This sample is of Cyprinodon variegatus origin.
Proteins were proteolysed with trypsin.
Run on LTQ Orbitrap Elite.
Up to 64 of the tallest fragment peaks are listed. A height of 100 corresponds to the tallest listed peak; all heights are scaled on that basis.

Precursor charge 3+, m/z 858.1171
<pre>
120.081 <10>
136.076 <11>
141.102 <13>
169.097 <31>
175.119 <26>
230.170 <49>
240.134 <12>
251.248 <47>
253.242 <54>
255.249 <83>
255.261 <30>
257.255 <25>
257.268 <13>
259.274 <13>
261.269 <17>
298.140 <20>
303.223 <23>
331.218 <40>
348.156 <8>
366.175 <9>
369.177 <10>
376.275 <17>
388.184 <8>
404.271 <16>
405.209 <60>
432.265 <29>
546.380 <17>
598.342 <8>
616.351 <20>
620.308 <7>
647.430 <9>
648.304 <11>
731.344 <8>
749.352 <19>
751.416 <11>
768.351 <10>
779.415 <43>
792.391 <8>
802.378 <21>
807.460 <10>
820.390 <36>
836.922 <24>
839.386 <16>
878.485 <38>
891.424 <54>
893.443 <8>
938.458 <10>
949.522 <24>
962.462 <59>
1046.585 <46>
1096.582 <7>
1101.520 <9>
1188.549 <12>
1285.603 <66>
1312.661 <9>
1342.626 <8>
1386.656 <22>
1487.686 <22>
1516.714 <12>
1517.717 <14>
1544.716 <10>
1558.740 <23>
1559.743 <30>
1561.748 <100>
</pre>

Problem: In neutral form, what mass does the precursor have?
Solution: The neutral mass is 2571.329 Da, from (m/z − 1.00728) × 3.

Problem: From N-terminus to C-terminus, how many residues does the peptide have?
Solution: Residue count: 22.

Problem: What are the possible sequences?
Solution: (+229.16)-SDSETAAAPAEAPVPAAC(+57.02)TGIK(+229.16) (0.99)

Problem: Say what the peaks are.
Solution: 230.17 -> whole tag | 240.13 -> internal AAP | 298.14 -> internal PAE | 369.18 -> internal APAE | 376.28 -> y1+ | 546.38 -> y3+ | 620.31 -> a4+ | 647.43 -> y4+ | 648.30 -> b4+ | 731.34 -> b5-H2O+ | 749.35 -> b5+ | 792.39 -> a6+ | 802.38 -> b6-H2O+ | 807.46 -> y5+ | 820.39 -> b6+ | 891.42 -> b7+ | 962.46 -> b8+ | 1046.59 -> y8+

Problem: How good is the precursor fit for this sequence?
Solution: That is an error of +1.5 ppm, since the calculated m/z is 858.1158.

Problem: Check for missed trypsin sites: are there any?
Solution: Missed sites: 0.